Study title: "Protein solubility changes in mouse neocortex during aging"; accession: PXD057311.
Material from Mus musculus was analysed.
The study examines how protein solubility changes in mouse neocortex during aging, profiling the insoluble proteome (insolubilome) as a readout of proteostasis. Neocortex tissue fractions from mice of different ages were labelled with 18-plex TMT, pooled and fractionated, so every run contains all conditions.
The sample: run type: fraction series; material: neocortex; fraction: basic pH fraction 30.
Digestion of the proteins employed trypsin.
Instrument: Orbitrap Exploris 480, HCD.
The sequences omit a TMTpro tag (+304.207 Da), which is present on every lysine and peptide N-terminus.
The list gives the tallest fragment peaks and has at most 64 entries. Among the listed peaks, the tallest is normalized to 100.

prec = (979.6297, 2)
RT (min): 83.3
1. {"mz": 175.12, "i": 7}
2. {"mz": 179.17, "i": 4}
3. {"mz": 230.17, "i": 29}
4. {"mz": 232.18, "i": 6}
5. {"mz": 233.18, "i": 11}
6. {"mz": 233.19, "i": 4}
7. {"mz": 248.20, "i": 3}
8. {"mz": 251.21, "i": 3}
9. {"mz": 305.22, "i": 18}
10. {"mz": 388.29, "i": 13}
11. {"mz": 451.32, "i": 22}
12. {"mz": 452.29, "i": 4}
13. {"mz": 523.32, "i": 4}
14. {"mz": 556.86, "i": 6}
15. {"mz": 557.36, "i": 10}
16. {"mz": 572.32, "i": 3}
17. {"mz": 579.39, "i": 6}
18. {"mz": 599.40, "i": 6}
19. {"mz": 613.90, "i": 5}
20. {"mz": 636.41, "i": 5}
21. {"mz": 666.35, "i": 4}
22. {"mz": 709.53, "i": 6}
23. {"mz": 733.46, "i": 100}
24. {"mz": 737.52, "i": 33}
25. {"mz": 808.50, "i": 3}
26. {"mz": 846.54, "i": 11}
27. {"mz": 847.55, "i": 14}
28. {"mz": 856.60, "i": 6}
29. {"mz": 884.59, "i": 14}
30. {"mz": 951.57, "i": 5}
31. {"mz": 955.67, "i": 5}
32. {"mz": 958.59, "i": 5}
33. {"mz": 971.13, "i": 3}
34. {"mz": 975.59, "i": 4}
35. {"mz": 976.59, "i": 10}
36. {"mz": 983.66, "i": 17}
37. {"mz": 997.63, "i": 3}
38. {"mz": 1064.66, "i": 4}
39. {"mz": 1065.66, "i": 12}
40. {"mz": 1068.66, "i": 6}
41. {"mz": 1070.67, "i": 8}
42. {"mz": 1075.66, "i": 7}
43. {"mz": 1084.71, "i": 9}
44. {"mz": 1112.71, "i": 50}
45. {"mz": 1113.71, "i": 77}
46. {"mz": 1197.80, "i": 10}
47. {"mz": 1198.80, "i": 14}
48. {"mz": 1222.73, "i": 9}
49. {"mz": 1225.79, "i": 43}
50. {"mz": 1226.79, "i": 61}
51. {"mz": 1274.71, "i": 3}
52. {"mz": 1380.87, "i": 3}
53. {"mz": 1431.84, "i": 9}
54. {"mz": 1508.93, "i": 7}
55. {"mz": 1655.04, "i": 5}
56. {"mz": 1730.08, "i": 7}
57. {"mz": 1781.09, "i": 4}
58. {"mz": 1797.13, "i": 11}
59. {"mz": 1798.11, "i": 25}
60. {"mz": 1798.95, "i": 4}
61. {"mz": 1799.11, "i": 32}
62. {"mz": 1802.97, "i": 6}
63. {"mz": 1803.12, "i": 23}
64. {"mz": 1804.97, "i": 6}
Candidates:
1. KFVEIPGQK - confident, 99%
Modifications: only the fixed ones
Elemental formula: C73[13C]21H155N15[15N]6O22
Precursor mass error: +13.6 ppm
Explained intensity: 51%
Taxon: Mus musculus
Precursor neutral mass: 1957.245 Da
Fragment assignments:
mz,ion
305.22,tag ion
451.32,y1+
556.86,b4++
579.39,y2+
636.41,y3+
709.53,a1+
733.46,y4+
737.52,b1+
846.54,y5+
856.60,a2+
884.59,b2+
955.67,a3+
975.59,y6+
983.66,b3+
1084.71,a4+
1112.71,b4+
1197.80,a5+
1198.80,a5+ isotope
1225.79,b5+
1226.79,b5+ isotope